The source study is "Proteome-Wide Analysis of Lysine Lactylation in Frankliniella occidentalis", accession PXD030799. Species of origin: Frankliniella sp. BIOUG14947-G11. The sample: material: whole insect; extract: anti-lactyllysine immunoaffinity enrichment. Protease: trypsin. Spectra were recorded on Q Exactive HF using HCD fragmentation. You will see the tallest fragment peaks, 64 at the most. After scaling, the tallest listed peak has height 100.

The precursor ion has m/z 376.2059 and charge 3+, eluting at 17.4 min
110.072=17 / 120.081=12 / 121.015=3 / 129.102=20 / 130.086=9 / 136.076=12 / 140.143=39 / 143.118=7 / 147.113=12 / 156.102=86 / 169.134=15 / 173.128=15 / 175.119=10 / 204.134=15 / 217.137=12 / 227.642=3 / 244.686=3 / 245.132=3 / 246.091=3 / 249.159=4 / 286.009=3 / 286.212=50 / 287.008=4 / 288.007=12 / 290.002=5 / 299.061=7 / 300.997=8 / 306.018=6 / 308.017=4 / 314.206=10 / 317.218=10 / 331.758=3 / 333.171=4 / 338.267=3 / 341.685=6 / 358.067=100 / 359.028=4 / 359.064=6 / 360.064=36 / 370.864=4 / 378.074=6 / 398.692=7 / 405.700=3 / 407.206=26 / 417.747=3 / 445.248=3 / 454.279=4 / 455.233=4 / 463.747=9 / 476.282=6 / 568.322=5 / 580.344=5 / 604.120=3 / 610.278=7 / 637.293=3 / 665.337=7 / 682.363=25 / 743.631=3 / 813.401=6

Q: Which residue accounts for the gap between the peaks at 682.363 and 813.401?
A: Observed 131.038, residue mass 131.040, matched to methionine (M).

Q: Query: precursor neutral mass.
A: Subtract 1.00728 from the m/z and multiply the result by 3: 1125.596 Da.

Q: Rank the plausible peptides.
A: K[+72.0211]LMNNHLGK - 90%

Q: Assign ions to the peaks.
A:
147.113 → y1
204.134 → y2
317.218 → y3
454.279 → y4
227.642 → y4²⁺
568.322 → y5
682.363 → y6
341.685 → y6²⁺
813.401 → y7
407.206 → y7²⁺
463.747 → y8²⁺
314.206 → b2
445.248 → b3
405.700 → b6²⁺
129.102 → y1-H2O
130.086 → y1-NH3
665.337 → y6-NH3
333.171 → y6-NH3²⁺
398.692 → y7-NH3²⁺
455.233 → y8-NH3²⁺
173.128 → a1
286.212 → a2
110.072 → imm(H)

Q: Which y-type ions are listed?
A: y1, y2, y3, y4, y5, y6, y7 and y8.